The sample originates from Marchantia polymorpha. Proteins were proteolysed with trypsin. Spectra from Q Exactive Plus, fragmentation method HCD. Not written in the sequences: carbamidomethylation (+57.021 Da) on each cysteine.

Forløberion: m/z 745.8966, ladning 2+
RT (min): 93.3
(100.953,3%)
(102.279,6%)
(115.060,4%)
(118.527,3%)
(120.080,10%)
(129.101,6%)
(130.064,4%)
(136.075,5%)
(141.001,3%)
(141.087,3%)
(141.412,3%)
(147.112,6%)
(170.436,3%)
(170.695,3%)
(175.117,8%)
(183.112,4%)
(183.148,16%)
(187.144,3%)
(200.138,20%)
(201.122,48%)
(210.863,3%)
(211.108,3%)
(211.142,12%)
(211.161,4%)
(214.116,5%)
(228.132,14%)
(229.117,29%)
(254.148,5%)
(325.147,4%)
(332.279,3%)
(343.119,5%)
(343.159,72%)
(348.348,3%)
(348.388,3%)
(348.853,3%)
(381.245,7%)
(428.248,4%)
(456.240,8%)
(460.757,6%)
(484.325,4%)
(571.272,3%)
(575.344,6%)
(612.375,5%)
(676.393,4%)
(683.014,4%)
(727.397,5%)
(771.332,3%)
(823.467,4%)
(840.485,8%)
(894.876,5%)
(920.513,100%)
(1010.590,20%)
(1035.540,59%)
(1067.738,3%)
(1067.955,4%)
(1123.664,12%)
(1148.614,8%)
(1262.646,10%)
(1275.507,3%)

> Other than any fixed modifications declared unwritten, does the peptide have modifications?
No reportable modification.

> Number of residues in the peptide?
It has 13 residues.

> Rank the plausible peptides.
DINIDPFTSLSLR
Conf.: 0.99

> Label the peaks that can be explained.
y1 175.117, y5 575.344, y6 676.393, y7 823.467, y8 920.513, y8(2+) 460.757, y9 1035.540, y10 1148.614, y11 1262.646, b2 229.117, b3 343.159, b4 456.240, b5 571.272, b2-H2O 211.108, b3-H2O 325.147, a2 201.122, a4 428.248, int. IN-CO 200.138, int. IN 228.132, imm F 120.080
Apparently also in the isolation window: GVPILGIIDQPVLR, charge 2, m/z 745.46; its peaks: b3 254.148, y5 612.375, y7 840.485, y9 1010.590